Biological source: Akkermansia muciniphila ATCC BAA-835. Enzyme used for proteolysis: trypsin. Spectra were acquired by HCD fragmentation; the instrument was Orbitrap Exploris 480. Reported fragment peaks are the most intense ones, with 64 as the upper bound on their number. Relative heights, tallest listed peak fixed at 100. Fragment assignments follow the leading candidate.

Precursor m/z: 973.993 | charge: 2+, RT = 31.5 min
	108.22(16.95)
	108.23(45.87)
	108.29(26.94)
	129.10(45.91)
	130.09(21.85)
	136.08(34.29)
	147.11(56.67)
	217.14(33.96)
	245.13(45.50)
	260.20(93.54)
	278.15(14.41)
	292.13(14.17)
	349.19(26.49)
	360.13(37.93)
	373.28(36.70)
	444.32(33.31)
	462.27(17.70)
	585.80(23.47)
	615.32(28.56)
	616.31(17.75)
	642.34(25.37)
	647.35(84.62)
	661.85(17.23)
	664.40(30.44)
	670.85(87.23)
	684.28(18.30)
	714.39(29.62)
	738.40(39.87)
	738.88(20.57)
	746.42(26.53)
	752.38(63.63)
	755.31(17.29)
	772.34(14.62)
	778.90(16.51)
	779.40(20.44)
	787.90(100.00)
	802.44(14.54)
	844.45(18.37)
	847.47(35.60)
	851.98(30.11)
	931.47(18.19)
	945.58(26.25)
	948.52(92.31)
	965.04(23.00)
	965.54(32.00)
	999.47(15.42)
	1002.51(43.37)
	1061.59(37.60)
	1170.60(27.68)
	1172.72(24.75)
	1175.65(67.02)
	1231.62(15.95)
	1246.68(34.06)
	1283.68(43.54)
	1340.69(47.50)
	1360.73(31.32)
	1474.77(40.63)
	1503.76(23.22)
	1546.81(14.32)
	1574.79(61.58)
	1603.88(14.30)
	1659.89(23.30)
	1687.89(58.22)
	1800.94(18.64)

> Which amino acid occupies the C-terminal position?
Residue: lysine (K).

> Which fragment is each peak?
147.11 y1 +K, 278.15 y2 +M, 349.19 y3 +A, 462.27 y4 +L, 647.35 y6 +GQ, 746.42 y7 +V, 847.47 y8 +T, 948.52 y9 +T, 1061.59 y10 +I, 1175.65 y11 +N, 1246.68 y12 +A, 1360.73 y13 +N, 1474.77 y14 +N, 360.13 b4, 772.34 b8, 999.47 b10 +NI, 129.10 y1-H2O, 130.09 y1-NH3, 684.28 b7-NH3, 755.31 b8-NH3

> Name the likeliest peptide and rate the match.
AANCLNNANITTVGQLAMK
Confidence: near certain, 99%
Likely also present: MLVNTTDRAPALGYAILK (2+), giving 245.13 b2, 260.20 y2, 373.28 y3, 444.32 y4, 664.40 y6, 945.58 y9, 1002.51 b9, 1170.60 b11, 1283.68 b12, 1503.76 b14, 1574.79 b15, 1603.88 y15, 1687.89 b16